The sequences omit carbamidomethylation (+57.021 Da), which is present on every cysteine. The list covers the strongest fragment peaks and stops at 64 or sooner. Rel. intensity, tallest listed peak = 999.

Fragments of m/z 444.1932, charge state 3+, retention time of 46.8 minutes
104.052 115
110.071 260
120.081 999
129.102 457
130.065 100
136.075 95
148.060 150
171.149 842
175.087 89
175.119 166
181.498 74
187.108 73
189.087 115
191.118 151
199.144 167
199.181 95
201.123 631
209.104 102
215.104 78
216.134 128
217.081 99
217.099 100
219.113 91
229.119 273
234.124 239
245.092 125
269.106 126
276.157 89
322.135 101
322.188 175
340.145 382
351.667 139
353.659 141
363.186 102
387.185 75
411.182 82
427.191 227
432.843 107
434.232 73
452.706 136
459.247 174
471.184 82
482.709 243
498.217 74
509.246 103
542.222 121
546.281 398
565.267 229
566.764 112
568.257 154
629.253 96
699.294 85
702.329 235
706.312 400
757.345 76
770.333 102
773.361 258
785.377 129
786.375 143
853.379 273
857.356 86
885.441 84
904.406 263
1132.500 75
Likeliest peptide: NFSEFCSHFR
Probability correct: 99%
Molecular formula: C59H79N17O17S
Theoretical neutral mass: 1329.5561 Da
Precursor mass error: +1.3 ppm
Bonds covered: 6 of 9
Protein match: Myosin-B/C (O00936)
Position in protein: 718-727
Taxon: Toxoplasma gondii
Observed mass: 1329.558 Da
Annotated peaks: 110.071 is immonium H, 120.081 is immonium F, 175.119 is y1, 234.124 is a2, 245.092 is b2-NH3, 322.188 is y2, 353.659 is y5^2+, 427.191 is y6^2+, 459.247 is y3, 482.709 is y7-H2O^2+, 546.281 is y4, 706.312 is y5, 853.379 is y6

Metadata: Sample: Toxoplasma gondii ME49. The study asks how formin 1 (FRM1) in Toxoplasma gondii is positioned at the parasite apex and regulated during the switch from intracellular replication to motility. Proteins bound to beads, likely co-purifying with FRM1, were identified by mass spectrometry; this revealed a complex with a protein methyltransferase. Recorded for this sample: strain: ME49; extract: in-gel tryptic digest. Protease used: trypsin. Instrument | Orbitrap Eclipse.